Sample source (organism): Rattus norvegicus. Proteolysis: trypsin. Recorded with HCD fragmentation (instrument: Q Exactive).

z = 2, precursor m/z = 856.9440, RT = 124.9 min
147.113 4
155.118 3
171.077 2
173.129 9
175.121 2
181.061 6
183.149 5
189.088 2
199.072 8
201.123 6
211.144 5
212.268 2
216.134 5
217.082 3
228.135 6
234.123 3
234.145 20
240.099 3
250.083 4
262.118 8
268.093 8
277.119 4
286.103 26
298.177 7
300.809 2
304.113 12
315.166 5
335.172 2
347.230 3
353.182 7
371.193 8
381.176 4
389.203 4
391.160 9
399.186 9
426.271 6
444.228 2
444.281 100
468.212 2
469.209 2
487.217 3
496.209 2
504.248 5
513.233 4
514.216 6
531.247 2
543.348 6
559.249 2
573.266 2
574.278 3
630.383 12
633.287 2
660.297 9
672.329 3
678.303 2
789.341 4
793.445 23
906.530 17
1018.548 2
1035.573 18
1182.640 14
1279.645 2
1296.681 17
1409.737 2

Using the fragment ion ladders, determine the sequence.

The 2+ precursor ion, m/z 856.9440, has neutral mass 1711.873 Da.

y series (read from the C-terminus; start 19.018, water plus a proton):
y1 147.113: +128.095 = K
y2 234.145: +87.032 = S
y3 347.230: +113.085 = L/I
y4 444.281: +97.051 = P
y5 543.348: +99.067 = V
y6 630.383: +87.035 = S
y7 793.445: +163.062 = Y
y8 906.530: +113.085 = L/I
y9 1035.573: +129.043 = E
y10 1182.640: +147.067 = F
y11 1296.681: +114.041 = N
From the final y ion to the full peptide (MH+): 416.20 = a gap, not read here

b series read N-terminus first; origin at a proton (1.007):
b2 217.082: +216.075 = a gap that may be D + T, or E + S (this step gives no order)
b3 304.113: +87.031 = S
b5 531.247: +227.134 = a gap that may be A + R, or L/I + N, or Q + V (this step gives no order)
b6 678.303: +147.056 = F

Between the cleavages of b 304.113 and y 1296.681, by the precursor mass: 113.09 = L/I

Together the steps give [216.075 Da]SLNFELYSVPLSK, with each open stretch written as its mass. L is written for L/I.

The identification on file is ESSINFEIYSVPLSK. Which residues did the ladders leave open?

216.075 Da is ES, whose residues add up to 216.075.
The whole peptide comes to 1711.867 Da, against 1711.873 measured.

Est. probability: 99%
Fragment annotation: 444.281 = y4; 286.103 = b3-H2O; 793.445 = y7; 234.145 = y2; 1035.573 = y9; 906.530 = y8; 1296.681 = y11; 1182.640 = y10; 630.383 = y6; 304.113 = b3; 173.129 = internal SI-CO; 660.297 = b6-H2O; 399.186 = b4-H2O; 391.160 = internal NFE; 262.118 = internal NF; 199.072 = b2-H2O; 298.177 = internal PLS; 426.271 = y4-H2O; 201.123 = internal SI; 543.348 = y5; 228.135 = internal IN; 514.216 = b5-NH3; 504.248 = internal INFE; 211.144 = internal PL; 183.149 = internal PL-CO; 315.166 = internal SIN; 216.134 = y2-H2O; 513.233 = b5-H2O; 789.341 = b7-H2O; 277.119 = internal FE; 147.113 = y1; 217.082 = b2; 347.230 = y3; 234.123 = internal NF-CO; 531.247 = b5; 189.088 = a2; 1279.645 = y11-NH3; 678.303 = b6; 1018.548 = y9-NH3